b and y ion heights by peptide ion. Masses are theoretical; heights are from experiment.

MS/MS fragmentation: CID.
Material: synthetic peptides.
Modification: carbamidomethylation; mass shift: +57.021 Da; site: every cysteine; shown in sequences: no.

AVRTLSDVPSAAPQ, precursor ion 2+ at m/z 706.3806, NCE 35
* 244.129,37 y2
* 315.166,11 y3
* 327.214,2 b3
* 541.346,4 b5
* 549.301,1 b11^2
* 570.288,62 y6
* 584.820,8 b12^2
* 621.328,1 y12^2
* 628.378,2 b6
* 633.346,7 b13^2
* 669.357,5 y7
* 670.862,2 y13^2
* 743.405,5 b7
* 842.473,78 b8
* 871.416,2 y9
* 939.526,1 b9
* 1026.558,3 b10
* 1085.547,2 y11
* 1097.595,26 b11
* 1168.632,100 b12

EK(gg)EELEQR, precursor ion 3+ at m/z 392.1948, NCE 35
* 152.092,1 y2^2
* 175.119,19 y1
* 186.598,3 b2^2
* 216.614,8 y3^2
* 251.119,1 b3^2
* 273.156,28 y4^2
* 303.178,38 y2
* 315.640,1 b4^2
* 337.677,4 y5^2
* 372.188,15 b2
* 402.198,2 y6^2
* 432.220,100 y3
* 436.703,5 b6^2
* 501.230,3 b3
* 523.267,2 y7^2
* 545.304,16 y4
* 630.273,1 b4

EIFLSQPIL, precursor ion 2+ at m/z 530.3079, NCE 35
* 243.134,21 b2
* 245.186,10 y2
* 342.239,85 y3
* 390.202,5 b3
* 470.297,26 y4
* 503.286,33 b4
* 557.329,26 y5
* 590.318,23 b5
* 670.413,10 y6
* 718.377,100 b6
* 815.430,10 b7
* 817.482,21 y7
* 928.514,59 b8

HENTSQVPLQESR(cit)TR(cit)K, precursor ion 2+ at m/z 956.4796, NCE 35
* 304.198,1 y2
* 405.246,7 y3
* 482.199,3 b4
* 562.331,1 y4
* 569.231,2 b5
* 632.302,2 b11^2
* 649.363,6 y5
* 697.290,12 b6
* 778.405,13 y6
* 796.358,100 b7
* 804.884,2 b14^2
* 893.411,2 b8
* 906.464,3 y7
* 1006.495,9 b9
* 1116.601,55 y9
* 1134.554,8 b10
* 1215.669,9 y10
* 1263.596,12 b11
* 1343.728,3 y11
* 1350.628,1 b12
* 1430.760,4 y12
* 1507.714,2 b13
* 1531.807,2 y13
* 1645.850,6 y14